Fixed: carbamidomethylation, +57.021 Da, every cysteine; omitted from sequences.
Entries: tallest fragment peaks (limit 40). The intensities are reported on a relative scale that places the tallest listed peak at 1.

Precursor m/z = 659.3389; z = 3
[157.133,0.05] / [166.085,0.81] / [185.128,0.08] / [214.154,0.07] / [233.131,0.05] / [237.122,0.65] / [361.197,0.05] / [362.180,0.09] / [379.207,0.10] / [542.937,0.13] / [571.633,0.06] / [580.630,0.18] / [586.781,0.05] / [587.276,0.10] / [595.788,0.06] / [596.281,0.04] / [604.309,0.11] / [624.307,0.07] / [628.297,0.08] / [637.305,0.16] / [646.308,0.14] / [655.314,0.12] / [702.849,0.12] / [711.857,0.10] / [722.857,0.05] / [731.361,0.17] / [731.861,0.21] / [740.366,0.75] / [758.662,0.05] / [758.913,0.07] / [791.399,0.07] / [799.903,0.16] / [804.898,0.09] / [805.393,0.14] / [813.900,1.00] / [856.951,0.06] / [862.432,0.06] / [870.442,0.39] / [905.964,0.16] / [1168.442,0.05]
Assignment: QLHYVGHSQGTTIGFIAF
Posterior probability: 0.90
Modified residues: none
Theoretical neutral mass: 1974.9952 Da
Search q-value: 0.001
Observed mass: 1974.995 Da
Peptide ends: one end was not made by the enzyme
Peak annotations:
| m/z | ion |
|---|---|
| 166.085 | y_1 |
| 237.122 | y_2 |
| 379.207 | b_3 |
| 655.314 | b_12 2+ |
| 711.857 | b_13 2+ |
| 740.366 | b_14 2+ |
| 813.900 | b_15 2+ |
| 870.442 | b_16 2+ |
| 905.964 | b_17 2+ |
| 361.197 | b_3-H2O |
| 362.180 | b_3-NH3 |
| 624.307 | b_5-NH3 |
| 595.788 | b_11-H2O 2+ |
| 596.281 | b_11-NH3 2+ |
| 646.308 | b_12-H2O 2+ |
| 702.849 | b_13-H2O 2+ |
| 731.361 | b_14-H2O 2+ |
| 731.861 | b_14-NH3 2+ |
| 804.898 | b_15-H2O 2+ |
| 805.393 | b_15-NH3 2+ |
| 214.154 | a_2 |
| 157.133 | internal IA-CO |
| 185.128 | internal IA |

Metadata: The protease here was trypsin. Fragmentation was done with HCD.